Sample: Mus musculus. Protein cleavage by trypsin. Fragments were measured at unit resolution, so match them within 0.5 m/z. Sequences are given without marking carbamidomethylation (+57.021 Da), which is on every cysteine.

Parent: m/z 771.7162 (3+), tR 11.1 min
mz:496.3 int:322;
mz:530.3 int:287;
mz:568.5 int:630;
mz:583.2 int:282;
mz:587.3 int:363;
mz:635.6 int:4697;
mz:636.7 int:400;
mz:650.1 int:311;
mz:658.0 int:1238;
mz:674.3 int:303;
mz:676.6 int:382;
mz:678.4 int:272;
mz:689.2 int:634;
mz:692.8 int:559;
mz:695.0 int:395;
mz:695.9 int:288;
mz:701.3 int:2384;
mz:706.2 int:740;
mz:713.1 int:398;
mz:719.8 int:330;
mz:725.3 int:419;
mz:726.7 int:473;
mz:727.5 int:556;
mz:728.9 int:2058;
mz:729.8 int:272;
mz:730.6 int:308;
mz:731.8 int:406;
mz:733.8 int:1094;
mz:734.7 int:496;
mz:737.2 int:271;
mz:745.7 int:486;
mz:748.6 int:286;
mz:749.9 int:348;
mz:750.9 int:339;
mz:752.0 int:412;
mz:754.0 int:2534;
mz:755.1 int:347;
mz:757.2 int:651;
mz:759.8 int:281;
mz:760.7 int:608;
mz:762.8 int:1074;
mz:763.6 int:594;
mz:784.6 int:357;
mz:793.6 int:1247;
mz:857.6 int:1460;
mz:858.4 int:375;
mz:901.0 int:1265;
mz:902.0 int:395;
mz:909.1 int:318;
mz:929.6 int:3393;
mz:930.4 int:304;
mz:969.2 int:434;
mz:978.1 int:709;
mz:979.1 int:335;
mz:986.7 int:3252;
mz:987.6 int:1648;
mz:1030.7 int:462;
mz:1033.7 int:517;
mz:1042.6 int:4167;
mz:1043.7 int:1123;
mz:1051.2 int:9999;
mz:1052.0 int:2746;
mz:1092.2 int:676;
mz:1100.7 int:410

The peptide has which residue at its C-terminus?
It is arginine (R).

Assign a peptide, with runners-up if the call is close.
IVENGSEQGTYDADKGIFTIR
Certainty: 0.99

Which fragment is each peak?
y18+++	658.0
a7 or y19+++	701.3
y6	706.2
y13++	728.9
y20+++	733.8
y15++	857.6
y16++	901.0
y17++	929.6
y18++	986.7
y19++	1051.2